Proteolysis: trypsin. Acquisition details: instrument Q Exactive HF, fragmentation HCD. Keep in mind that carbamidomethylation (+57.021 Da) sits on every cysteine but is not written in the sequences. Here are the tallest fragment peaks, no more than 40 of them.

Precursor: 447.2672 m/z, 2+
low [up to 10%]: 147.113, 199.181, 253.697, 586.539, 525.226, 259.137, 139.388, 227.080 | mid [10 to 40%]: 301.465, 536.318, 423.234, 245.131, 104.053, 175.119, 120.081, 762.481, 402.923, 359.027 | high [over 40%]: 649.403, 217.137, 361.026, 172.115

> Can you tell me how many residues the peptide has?
7 amino acid residues.

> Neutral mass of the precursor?
892.520 Da, which is the difference m/z − 1.00728 multiplied by 2.

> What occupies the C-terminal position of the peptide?
Arginine, written R.

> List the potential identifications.
MILLFTR
Probability: 99%

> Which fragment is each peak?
[(104.05, "immonium M"), (120.08, "immonium F"), (175.12, "y1"), (217.14, "a2"), (245.13, "b2"), (259.14, "y2-NH3"), (423.23, "y3"), (536.32, "y4"), (649.40, "y5"), (762.48, "y6")]

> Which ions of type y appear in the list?
y1, y3, y4, y5 and y6.

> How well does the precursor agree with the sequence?
theoretical_mz=447.2675; error=-0.7 ppm.

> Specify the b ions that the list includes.
b2.

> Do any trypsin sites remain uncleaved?
None.